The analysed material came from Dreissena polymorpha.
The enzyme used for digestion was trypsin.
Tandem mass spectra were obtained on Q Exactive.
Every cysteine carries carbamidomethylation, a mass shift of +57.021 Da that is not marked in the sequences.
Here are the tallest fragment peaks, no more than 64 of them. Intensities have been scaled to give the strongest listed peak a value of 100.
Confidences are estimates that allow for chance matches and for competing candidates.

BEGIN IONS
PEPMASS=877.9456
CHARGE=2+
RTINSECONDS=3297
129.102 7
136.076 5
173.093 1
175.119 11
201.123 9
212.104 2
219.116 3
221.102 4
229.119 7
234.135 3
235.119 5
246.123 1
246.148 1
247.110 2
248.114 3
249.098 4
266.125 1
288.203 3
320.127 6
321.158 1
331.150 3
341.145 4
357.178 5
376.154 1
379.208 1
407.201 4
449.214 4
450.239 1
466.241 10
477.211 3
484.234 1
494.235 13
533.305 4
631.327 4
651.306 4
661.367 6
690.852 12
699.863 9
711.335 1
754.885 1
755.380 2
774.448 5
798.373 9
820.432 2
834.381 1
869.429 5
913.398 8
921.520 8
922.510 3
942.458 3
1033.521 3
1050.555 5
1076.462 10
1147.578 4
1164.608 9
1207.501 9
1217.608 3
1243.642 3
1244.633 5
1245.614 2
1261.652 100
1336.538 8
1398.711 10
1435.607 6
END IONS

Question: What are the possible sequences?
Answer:
#1 DLQHPNEFIQGSTLR - 99%

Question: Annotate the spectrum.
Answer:
175.119: y1
201.123: a2
212.104: int(PN)
229.119: b2
235.119: int(HP)
266.125: int(QH)
288.203: y2
341.145: int(PNE)
357.178: b3
379.208: y7-NH3++
466.241: a4
477.211: b4-NH3
494.235: b4
533.305: y5
631.327: y11++
661.367: y6
690.852: y12-H2O++
699.863: y12++
754.885: y13-H2O++
755.380: y13-NH3++
774.448: y7
820.432: y14++
834.381: b7
869.429: precursor-NH3++
921.520: y8
1033.521: y9-NH3
1050.555: y9
1147.578: y10-NH3
1164.608: y10
1243.642: y11-H2O
1244.633: y11-NH3
1261.652: y11
1398.711: y12

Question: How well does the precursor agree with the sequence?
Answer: The deviation from the calculated m/z of 877.9446 is +1.1 ppm.

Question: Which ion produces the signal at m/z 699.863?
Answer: The ion y12++ gives the peak at m/z 699.863; it corresponds to the last 12 residues (HPNEFIQGSTLR), charge 2+.

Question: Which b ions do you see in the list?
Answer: b2, b3, b4 and b7.

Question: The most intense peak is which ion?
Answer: m/z 1261.652 is due to y11, that is, the last 11 residues (PNEFIQGSTLR), charge 1+.